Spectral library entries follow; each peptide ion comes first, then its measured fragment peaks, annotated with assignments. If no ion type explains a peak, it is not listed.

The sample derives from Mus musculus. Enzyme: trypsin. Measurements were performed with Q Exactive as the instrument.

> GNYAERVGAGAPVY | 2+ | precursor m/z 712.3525
136.076	1	Imm-Y
169.134	5	int. PV-CO
197.129	4	int. PV
281.150	1	y2
335.135	1	b3
378.202	7	y3
514.748	1	b11-H2O²⁺
691.316	6	b6
790.378	2	b7
847.406	4	b8
890.450	7	a9
918.438	7	b9
958.436	2	b10-NH3
975.462	18	b10
1018.506	100	a11
1029.476	4	b11-NH3
1046.500	77	b11
1089.566	11	y11
1214.623	12	a13
1242.620	6	b13
How sure: almost certain, 99%

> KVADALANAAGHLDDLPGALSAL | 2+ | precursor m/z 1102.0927
628.368	18	y7
731.869	25	b15²⁺
788.411	13	b16²⁺
854.476	5	b9
886.969	6	y19-NH3²⁺
900.968	16	b19²⁺
925.514	6	b10
957.511	5	b20²⁺
982.535	5	b11
1119.587	12	b12
1232.674	11	b13
1347.705	6	b14
1444.717	13	b15-H2O
1462.730	47	b15
1547.821	22	a16
1557.795	21	b16-H2O
1575.813	100	b16
1605.819	7	y17
1729.875	4	b18
1800.917	7	b19
How sure: almost certain, 99%